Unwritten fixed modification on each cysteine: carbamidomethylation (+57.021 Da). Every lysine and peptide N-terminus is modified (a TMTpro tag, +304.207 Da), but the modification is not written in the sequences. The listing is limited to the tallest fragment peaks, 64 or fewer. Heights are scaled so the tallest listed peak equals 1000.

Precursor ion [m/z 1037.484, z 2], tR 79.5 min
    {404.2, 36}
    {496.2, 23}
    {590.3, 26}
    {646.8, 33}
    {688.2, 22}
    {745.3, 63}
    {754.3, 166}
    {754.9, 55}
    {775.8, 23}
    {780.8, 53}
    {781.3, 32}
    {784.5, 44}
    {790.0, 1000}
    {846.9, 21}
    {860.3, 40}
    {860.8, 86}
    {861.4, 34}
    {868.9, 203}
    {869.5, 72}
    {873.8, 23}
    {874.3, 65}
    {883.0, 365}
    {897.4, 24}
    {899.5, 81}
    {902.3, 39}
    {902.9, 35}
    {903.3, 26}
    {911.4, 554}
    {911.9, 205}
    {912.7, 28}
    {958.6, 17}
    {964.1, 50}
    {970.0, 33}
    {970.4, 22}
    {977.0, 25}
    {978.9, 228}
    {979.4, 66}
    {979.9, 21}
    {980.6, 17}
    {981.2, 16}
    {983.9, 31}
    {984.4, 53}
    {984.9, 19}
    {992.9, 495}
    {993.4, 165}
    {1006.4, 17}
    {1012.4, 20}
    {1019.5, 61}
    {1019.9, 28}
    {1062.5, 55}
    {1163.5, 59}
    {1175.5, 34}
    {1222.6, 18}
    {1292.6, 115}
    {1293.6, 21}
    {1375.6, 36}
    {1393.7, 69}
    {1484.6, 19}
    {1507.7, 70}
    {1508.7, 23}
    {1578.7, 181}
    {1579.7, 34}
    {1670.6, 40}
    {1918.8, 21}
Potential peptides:
1) VWGHDYTETNAWGYA (confidence 0.99)
Elemental formula: C90[13C]7H129N21[15N]2O28
Monoisotopic mass: 2072.9553 Da
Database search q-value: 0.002
Source protein: Alpha-1,2-mannosidase (KY5_6162c, A0A291QH95)
Taxon: Streptomyces formicae
Order not shown by the fragments: G3-H4
Fragment assignments:
790.0 → b11^2
911.4 → y8
992.9 → b14^2
883.0 → b12^2
911.9 → b13^2
1578.7 → b11
754.3 → b10^2
1292.6 → b8
899.5 → b5
1507.7 → b10
1393.7 → b9
1163.5 → b7
1062.5 → b6
784.5 → b4
1670.6 → y14
404.2 → b1
1375.6 → b9-H2O
1175.5 → y10
1579.7 → b11 iso1
646.8 → b8^2
590.3 → b2
1508.7 → b10 iso1
496.2 → y4
1293.6 → b8 iso1
1012.4 → y9
1484.6 → y13

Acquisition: Source organism: Streptomyces formicae. Sample conditions: material: whole-cell biomass; medium: SFM agar; time: 5 days growth. Peptides were generated by digestion with trypsin. How were the spectra acquired? On Orbitrap Eclipse, using CID. MS2 resolution: low (0.5 m/z tolerance).